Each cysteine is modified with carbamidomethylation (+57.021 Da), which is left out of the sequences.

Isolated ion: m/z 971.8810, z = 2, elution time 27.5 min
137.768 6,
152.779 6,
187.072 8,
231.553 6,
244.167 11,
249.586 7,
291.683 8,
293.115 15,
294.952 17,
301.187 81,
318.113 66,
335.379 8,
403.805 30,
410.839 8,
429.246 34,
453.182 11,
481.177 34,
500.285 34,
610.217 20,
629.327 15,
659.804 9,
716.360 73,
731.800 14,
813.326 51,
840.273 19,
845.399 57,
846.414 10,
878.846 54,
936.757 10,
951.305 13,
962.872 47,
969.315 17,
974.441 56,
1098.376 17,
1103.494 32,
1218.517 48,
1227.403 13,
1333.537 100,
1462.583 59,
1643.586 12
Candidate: GEMYEDDEEESEAQGPK
Match probability: 99%
Elemental formula: C78H115N19O37S; Theoretical neutral mass: 1941.7422 Da; Precursor mass error: +2.7 ppm; Bonds covered: 14 of 16; Source protein: Tubulin beta-3 chain (TUBB3, Q13509); Protein positions: 434-450; Organism: Homo sapiens; Measured neutral mass: 1941.747 Da; Residues the ladder does not order: G1-E2, P16-K17
Identified fragments:
b2	187.072
y2	244.167
internal-YE	293.115
y3	301.187
b3	318.113
y4	429.246
a4	453.182
b4	481.177
y5	500.285
b5	610.217
y6	629.327
y7	716.360
y13++	731.800
y14++	813.326
b7	840.273
y8	845.399
y15++	878.846
b8-H2O	951.305
p-H2O++	962.872
b8	969.315
y9	974.441
y10	1103.494
y11	1218.517
b10	1227.403
y12	1333.537
y13	1462.583

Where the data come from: The origin of the sample is Homo sapiens. Acquired with HCD fragmentation.